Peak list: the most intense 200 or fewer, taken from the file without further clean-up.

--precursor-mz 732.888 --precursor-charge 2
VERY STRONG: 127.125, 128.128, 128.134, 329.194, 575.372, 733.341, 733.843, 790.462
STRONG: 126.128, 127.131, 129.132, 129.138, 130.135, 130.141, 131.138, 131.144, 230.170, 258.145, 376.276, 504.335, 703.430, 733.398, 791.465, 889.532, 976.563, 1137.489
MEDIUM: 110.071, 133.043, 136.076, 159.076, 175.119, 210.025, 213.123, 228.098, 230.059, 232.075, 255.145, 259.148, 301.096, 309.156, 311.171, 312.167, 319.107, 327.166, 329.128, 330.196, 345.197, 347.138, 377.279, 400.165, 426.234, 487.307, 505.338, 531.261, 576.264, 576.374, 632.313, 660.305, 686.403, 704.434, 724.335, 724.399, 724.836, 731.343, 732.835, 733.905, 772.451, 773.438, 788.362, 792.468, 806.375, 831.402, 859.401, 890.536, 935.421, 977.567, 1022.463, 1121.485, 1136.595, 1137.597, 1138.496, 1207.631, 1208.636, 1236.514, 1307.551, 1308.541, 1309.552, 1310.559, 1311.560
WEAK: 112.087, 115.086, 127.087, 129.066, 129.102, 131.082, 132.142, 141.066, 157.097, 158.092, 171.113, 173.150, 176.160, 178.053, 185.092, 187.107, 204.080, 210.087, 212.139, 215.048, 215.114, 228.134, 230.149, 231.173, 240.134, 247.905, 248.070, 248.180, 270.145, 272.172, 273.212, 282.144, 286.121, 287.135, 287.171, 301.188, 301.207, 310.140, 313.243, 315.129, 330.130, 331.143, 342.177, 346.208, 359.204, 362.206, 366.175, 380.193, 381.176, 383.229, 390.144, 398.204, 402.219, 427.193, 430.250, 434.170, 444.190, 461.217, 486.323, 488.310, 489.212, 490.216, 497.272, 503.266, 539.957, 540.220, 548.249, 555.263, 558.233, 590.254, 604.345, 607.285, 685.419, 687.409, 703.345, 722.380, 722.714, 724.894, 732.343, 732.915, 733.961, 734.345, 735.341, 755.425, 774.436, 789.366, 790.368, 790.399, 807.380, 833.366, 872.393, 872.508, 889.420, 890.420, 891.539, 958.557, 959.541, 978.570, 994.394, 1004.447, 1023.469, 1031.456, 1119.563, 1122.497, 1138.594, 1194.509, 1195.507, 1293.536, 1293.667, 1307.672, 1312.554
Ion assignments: y5 790.462 | reporter ion 127.125 | reporter ion 128.128 | y3 575.372 | reporter ion 128.134 | reporter ion 127.131 | reporter ion 126.128 | b3 258.145 | tag ion 230.170 | y1 376.276 | y2 504.335 | y5 13C 791.465 | reporter ion 130.141 | reporter ion 131.144 | reporter ion 131.138 | y7 976.563 | reporter ion 130.135 | y4 703.430 | y6 889.532 | reporter ion 129.138 | reporter ion 129.132 | y7 13C 977.567 | b2 159.076 | y8 1136.595 | y3 13C 576.374 | Imm-C(cam) 133.043 | internal AC(cam)S-H2O 301.096 | internal AC(cam) 232.075 | y9 1207.631 | internal C(cam)SV-H2O 329.128 | y2 13C 505.338 | y8 13C 1137.597 | y6 13C 890.536 | y2-NH3 487.307 | y4-NH3 686.403 | y4 13C 704.434 | y5-NH3 773.438 | internal AC(cam)S 319.107 | y5-H2O 772.451 | y9 13C 1208.636 | internal C(cam)SV 347.138 | y1 13C 377.279 | b4-H2O 311.171 | y5 13C2 792.468 | internal C(cam)S-H2O 230.059 | b3 13C 259.148 | y6-NH3 872.508 | y4-NH3 13C 687.409 | a3 230.149 | internal SQA 287.135 | internal GV 157.097 | y4-H2O 685.419 | y7 13C2 978.570 | internal C(cam)S 248.070 | a5 461.217 | y5-NH3 13C 774.436 | b3-H2O 240.134 | internal AC(cam)-CO 204.080 | y2-H2O 486.323 | internal VA 171.113 | internal GV-CO 129.102 | tag ion 13C 231.173 | y7-H2O 958.557 | internal C(cam)SVS 434.170 | y8-NH3 1119.563 | internal SV 187.107 | b9-H2O 872.393 | y6 13C2 891.539 | b6-H2O 558.233 | b5 489.212 | y8 13C2 1138.594 | y2-NH3 13C 488.310 | b2-H2O 141.066 | reporter ion 13C 132.142 | internal VAC(cam) 331.143 | internal C(cam)SV-H2O 13C 330.130 | internal GVA 228.134 | y7-NH3 959.541
Hits:
1) TGVAC(cam)SVSQAQK(tmt), probability 99%
Mods: carbamidomethylation on C5 and a TMT 6/10/11-plex tag on K12 | Chemical formula: C57[13C]4H106N17[15N]O21S | Theoretical neutral mass: 1463.7605 Da | Share of listed intensity explained: 59% | Bond coverage: 10 of 11 | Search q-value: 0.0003

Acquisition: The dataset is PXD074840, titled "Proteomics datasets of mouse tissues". The sample analysed here came from Mus musculus. Sample conditions: strain: C57BL/6N; sex: male and female mixed in TMT set. Digestion protease: trypsin. Data were collected with HCD fragmentation on Orbitrap Exploris 240.